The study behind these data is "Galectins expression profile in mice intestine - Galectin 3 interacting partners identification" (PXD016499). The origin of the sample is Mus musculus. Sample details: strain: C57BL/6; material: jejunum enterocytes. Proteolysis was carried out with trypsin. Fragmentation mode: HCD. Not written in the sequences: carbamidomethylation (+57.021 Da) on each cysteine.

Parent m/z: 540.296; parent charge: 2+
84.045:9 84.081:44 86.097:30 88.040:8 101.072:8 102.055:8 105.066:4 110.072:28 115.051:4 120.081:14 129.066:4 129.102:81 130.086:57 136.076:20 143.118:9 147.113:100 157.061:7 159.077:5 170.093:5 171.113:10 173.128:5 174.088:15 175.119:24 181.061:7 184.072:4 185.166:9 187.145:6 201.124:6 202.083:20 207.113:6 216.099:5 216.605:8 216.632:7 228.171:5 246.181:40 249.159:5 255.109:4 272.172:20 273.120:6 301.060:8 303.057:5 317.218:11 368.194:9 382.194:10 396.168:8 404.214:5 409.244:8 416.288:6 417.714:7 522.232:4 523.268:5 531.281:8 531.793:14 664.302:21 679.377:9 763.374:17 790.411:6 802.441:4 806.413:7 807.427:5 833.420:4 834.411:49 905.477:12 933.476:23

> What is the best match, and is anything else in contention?
SQRYEVAVK
Conf.: 0.99
Other possibilities: n/a

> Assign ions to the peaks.
| m/z | ion |
|---|---|
| 147.113 | y1 |
| 246.181 | y2 |
| 317.218 | y3 |
| 416.288 | y4 |
| 216.099 | b2 |
| 664.302 | b5 |
| 763.374 | b6 |
| 382.194 | b6++ |
| 834.411 | b7 |
| 417.714 | b7++ |
| 933.476 | b8 |
| 129.102 | y1-H2O |
| 130.086 | y1-NH3 |
| 228.171 | y2-H2O |
| 806.413 | a7 |
| 143.118 | int VA-CO |
| 171.113 | int VA |
| 84.045 | imm E-H2O |
| 84.081 | imm K-NH3 |
| 101.072 | imm Q |
| 102.055 | imm E |
| 136.076 | imm Y |